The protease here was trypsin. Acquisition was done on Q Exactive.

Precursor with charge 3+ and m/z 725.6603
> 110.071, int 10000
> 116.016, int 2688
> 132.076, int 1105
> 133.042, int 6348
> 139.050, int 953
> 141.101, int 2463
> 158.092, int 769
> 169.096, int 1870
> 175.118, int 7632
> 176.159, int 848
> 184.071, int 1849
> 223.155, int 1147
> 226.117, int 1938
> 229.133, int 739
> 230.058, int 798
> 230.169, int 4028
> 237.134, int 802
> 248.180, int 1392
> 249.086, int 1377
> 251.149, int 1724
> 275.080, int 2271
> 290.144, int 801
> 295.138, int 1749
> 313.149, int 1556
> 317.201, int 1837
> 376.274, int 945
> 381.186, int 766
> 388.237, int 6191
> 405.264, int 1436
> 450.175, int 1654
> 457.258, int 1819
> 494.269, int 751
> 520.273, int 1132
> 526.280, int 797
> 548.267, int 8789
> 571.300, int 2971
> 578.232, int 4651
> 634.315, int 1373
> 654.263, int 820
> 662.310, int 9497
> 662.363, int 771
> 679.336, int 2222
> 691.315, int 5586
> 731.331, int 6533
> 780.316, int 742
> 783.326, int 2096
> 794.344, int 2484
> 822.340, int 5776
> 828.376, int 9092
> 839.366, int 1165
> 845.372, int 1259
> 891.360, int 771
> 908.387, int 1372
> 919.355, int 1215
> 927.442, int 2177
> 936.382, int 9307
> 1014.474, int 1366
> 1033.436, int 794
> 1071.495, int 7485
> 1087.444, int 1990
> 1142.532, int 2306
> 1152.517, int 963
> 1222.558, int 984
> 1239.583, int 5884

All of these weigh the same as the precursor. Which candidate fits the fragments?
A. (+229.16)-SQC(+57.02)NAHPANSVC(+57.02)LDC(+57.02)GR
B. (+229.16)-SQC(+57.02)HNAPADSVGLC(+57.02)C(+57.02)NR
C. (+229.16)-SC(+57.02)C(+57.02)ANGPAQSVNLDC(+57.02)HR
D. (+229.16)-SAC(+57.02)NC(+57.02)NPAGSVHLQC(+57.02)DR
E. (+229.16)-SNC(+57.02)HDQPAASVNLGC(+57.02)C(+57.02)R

Option: D; peptide: (+229.16)-SAC(+57.02)NC(+57.02)NPAGSVHLQC(+57.02)DR. Series b and y, matched ions: 5 for A, 4 for B, 3 for C, 18 for D and 2 for E.

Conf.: firm
Matched peaks:
immonium H: 110.071
immonium C(cam): 133.042
int. PA-CO: 141.101
y1-NH3: 158.092
int. PA: 169.096
y1: 175.118
int. HL-CO: 223.155
int. PAG: 226.117
cleaved tag: 230.169
int. VH: 237.134
int. HL: 251.149
int. C(+57.02)N: 275.080
y2: 290.144
int. PAGS: 313.149
b1: 317.201
int. GSVH: 381.186
b2: 388.237
y3: 450.175
a3: 520.273
b3: 548.267
y4: 578.232
a4: 634.315
b4: 662.310
y5: 691.315
a5: 794.344
b5: 822.340
y6: 828.376
a6: 908.387
b6-NH3: 919.355
y7: 927.442
b6: 936.382
y8: 1014.474
b7: 1033.436
y9: 1071.495
b8-NH3: 1087.444
y10: 1142.532
y11-NH3: 1222.558
y11: 1239.583